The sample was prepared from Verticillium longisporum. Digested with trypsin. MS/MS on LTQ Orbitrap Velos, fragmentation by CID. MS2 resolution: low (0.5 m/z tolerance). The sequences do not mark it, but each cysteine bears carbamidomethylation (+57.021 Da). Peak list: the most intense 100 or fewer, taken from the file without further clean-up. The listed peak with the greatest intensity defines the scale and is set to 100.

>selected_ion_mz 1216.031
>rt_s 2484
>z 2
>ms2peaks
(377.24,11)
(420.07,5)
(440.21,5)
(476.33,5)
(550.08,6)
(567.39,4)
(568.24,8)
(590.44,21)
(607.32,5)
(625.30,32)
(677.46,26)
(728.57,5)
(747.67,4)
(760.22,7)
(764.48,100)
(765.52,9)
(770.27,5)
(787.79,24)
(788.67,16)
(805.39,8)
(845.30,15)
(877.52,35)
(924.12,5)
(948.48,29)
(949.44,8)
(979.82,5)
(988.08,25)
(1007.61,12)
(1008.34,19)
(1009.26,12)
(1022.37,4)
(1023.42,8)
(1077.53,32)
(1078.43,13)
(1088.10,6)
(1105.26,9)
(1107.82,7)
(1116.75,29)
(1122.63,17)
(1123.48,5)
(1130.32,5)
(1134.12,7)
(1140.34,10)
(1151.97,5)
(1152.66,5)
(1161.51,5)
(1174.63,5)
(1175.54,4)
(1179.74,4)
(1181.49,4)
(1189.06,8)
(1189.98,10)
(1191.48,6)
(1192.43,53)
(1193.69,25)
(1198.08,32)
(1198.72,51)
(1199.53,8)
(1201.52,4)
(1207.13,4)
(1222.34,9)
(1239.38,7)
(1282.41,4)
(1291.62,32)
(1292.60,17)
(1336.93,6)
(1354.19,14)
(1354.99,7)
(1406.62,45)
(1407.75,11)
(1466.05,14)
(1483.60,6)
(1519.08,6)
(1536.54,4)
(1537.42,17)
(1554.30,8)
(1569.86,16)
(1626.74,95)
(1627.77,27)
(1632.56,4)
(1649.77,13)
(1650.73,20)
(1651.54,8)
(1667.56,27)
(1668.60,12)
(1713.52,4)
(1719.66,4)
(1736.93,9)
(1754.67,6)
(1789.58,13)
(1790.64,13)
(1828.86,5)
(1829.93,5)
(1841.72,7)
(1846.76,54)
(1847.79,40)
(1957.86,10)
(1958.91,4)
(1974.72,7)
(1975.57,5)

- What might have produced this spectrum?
  QAGEAQGYGYDVDEALSSNVDDK
How sure: 99%

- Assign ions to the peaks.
  y3 = 377.24; y4 = 476.33; y5 = 590.44; y6 = 677.46; y7 = 764.48; y8 = 877.52; y9 = 948.48; y10 = 1077.53; y11 = 1192.43; y12 = 1291.62; y13 = 1406.62; y14 = 1569.86; y15 = 1626.74; y16 = 1789.58; y17 = 1846.76; y17++ = 924.12; y18++ = 988.08; y19++ = 1023.42; y20++ = 1088.10; y21++ = 1116.75; y22++ = 1151.97; b8 = 805.39; b11 = 1140.34; b12 = 1239.38; b14 = 1483.60; b16 = 1667.56; b17 = 1754.67; b18 = 1841.72; y11-H2O = 1174.63; y17-H2O = 1828.86; y18-NH3 = 1957.86; b5-NH3 = 440.21; b6-H2O = 567.39; b6-NH3 = 568.24; b7-NH3 = 625.30; b9-NH3 = 845.30; b10-H2O = 1007.61; b10-NH3 = 1008.34; b11-H2O = 1122.63; b15-H2O = 1536.54; b16-H2O = 1649.77; b16-NH3 = 1650.73; b17-H2O = 1736.93; precursor-H2O++ = 1207.13; y7 iso1 = 765.52; y9 iso1 = 949.44; b10-NH3 iso1 = 1009.26; y10 iso1 = 1078.43; y12 iso1 = 1292.60; y13 iso1 = 1407.75; y15 iso1 = 1627.77; b16-NH3 iso1 = 1651.54; b16 iso1 = 1668.60; y16 iso1 = 1790.64; y17 iso1 = 1847.79; y18-NH3 iso1 = 1958.91

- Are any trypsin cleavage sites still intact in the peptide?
  Count: 0.

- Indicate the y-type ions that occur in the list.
  y3, y4, y5, y6, y7, y8, y9, y10, y11, y12, y13, y14, y15, y16, y17, y18, y19, y20, y21 and y22.

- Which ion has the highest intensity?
  The identity of the m/z 764.48 peak is y7: the last 7 residues (SSNVDDK), charge 1+.

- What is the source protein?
  beta-glucosidase (BN1723_012456, A0A0G4LJ67), residues 213 to 235 (other genes whose proteins hold it: 5).